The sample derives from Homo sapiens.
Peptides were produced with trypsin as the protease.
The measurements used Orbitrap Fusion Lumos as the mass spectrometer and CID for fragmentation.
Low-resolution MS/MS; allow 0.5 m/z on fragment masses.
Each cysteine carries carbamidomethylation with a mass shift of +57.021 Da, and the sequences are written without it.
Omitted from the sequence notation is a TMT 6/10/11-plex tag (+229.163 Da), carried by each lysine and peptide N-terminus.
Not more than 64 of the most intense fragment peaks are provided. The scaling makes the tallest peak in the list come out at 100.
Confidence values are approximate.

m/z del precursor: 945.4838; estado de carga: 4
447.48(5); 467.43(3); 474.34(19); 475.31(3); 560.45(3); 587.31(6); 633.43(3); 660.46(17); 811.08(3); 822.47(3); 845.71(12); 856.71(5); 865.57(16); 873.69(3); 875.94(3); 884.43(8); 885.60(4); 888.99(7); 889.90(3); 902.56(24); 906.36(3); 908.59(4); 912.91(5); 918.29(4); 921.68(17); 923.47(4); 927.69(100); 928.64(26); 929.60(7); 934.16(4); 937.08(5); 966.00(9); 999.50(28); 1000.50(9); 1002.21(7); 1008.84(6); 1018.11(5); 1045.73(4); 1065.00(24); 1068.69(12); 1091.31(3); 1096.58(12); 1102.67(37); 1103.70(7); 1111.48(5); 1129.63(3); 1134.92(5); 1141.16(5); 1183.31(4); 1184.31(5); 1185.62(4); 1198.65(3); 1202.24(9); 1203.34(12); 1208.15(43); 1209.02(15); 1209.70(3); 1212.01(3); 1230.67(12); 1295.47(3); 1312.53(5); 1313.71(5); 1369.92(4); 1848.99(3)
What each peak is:
927.69  y20+++
1102.67  y25+++ or y6-NH3+
999.50  b7+
902.56  y19-H2O+++
1065.00  y24+++
474.34  b2+
660.46  y8++
921.68  y20-H2O+++
865.57  y18+++
1230.67  b19++
1068.69  y16++ or b24+++
845.71  y12++
966.00  y21+++
1000.50  b7+ isotope
884.43  b6+
888.99  y13++
1002.21  b14++
587.31  b3+
447.48  y2+
1018.11  y15++
1141.16  y26+++
908.59  y19+++
885.60  b6+ isotope
1185.62  b9+
467.43  y4++
475.31  b2+ isotope
1129.63  b17++
560.45  y6++
822.47  b11++
Peptide call: EDLPAEN(deam)GETKTEESPASDEAGEKEAK (95%)
Modified residues: deamidation on N7
Intensity explained: 63%
Bond coverage: 16 of 26
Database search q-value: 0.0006
Source protein: Non-histone chromosomal protein HMG-14 (HMGN1, P05114)
Protein's organism: Homo sapiens
Order not shown by the fragments: P4-E6, T10-K11, P16-A17, S18-D19, E20-A21, G22-E23, K24-E25, A26-K27